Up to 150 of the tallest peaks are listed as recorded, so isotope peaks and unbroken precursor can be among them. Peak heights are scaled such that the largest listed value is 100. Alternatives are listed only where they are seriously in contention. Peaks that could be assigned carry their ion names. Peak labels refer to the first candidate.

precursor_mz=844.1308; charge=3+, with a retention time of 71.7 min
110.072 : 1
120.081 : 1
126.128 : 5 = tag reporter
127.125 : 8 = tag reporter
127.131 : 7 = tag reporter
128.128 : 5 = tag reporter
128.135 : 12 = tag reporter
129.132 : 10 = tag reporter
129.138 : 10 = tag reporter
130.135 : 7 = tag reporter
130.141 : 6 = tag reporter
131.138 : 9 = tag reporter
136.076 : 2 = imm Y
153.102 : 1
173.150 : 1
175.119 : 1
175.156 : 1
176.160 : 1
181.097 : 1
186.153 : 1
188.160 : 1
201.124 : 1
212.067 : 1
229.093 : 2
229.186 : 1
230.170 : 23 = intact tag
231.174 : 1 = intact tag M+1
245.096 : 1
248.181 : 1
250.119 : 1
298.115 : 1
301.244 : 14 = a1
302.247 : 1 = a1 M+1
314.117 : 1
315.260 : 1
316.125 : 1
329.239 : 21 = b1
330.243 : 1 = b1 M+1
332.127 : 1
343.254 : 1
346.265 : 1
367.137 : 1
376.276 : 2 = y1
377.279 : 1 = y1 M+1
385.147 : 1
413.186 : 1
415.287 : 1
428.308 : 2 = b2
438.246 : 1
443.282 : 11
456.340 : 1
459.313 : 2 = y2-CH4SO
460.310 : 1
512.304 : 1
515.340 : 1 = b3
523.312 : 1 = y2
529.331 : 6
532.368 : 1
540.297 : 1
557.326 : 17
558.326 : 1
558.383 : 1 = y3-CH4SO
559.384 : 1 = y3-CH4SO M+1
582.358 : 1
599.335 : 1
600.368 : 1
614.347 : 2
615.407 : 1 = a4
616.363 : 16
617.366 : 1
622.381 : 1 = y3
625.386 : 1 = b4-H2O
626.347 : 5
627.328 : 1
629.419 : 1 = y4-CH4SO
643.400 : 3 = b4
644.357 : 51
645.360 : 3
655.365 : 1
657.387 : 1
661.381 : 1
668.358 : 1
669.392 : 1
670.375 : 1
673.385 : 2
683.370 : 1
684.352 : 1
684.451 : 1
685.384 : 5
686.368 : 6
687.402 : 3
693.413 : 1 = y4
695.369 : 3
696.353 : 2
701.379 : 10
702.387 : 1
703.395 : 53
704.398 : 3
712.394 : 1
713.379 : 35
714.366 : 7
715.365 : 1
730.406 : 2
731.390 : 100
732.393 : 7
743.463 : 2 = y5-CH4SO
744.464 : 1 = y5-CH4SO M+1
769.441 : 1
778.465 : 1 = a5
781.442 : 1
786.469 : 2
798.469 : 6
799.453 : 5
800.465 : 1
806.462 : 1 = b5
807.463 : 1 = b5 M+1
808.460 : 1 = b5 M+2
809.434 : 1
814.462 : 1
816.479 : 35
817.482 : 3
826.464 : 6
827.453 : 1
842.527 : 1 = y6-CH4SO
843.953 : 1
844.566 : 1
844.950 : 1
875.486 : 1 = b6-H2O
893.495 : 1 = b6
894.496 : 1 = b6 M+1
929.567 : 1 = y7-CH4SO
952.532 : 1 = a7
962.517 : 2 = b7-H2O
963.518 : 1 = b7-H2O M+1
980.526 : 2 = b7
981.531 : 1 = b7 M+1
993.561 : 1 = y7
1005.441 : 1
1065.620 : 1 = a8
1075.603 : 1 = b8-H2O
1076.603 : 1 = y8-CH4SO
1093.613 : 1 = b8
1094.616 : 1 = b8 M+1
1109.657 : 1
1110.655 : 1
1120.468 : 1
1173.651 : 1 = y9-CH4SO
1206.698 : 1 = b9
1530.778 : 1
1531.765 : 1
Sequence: (+229.16)-VVSQYSSLLSPM(+15.99)SVNAVM(+15.99)K(+229.16)
Assignment confidence: fairly confident, 90%
Other candidates: none found
Modified residues: a TMT 6/10/11-plex tag on the N-terminus, oxidation on M12, oxidation on M18 and a TMT 6/10/11-plex tag on K19
Matched intensity: 28%
Bonds covered: 14 of 18
From protein: T-complex protein 1 subunit delta (Cct4, P80315)
Residues the ladder does not order: S10-M12, S13-N15

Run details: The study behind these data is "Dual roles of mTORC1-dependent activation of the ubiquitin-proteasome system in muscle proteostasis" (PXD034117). The specimen is from Mus musculus. The sample: material: skeletal muscle. Protein digestion was performed with trypsin. Analysis was carried out on Q Exactive HF.